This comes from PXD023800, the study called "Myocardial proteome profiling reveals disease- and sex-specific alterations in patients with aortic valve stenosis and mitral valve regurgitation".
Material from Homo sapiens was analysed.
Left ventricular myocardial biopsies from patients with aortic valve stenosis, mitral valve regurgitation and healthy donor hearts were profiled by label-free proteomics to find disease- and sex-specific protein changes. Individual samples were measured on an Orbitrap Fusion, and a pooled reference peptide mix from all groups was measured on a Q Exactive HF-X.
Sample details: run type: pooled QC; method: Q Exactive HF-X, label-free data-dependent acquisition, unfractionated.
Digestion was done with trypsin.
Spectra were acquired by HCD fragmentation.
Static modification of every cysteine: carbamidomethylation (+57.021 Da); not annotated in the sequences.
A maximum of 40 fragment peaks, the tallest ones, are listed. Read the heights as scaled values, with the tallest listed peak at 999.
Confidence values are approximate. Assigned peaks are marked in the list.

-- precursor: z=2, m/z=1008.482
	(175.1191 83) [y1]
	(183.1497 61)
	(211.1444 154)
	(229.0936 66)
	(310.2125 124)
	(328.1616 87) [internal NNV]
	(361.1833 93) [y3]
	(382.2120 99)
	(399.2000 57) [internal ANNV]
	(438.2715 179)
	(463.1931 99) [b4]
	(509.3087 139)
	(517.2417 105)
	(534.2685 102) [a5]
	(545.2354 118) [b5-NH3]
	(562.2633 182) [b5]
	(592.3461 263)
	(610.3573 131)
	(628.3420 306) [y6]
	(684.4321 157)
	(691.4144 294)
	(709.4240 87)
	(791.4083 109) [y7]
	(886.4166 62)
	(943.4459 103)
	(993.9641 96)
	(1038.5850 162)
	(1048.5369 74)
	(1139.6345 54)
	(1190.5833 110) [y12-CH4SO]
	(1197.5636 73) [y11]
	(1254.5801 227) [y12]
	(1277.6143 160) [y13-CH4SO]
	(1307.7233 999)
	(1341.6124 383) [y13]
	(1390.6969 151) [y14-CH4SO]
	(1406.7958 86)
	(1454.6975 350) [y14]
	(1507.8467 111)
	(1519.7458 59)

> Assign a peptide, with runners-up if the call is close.
1. YANNVLSGGTTM[+15.9949]YPGIADR, firm

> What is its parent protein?
Actin, aortic smooth muscle (ACTA2, P62736), residues 296 to 314; the same sequence is also encoded elsewhere (other genes: 2).

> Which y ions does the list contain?
y1, y3, y6, y7, y11, y12, y13 and y14.

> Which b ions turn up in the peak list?
b4 and b5.

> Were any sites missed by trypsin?
No site was missed.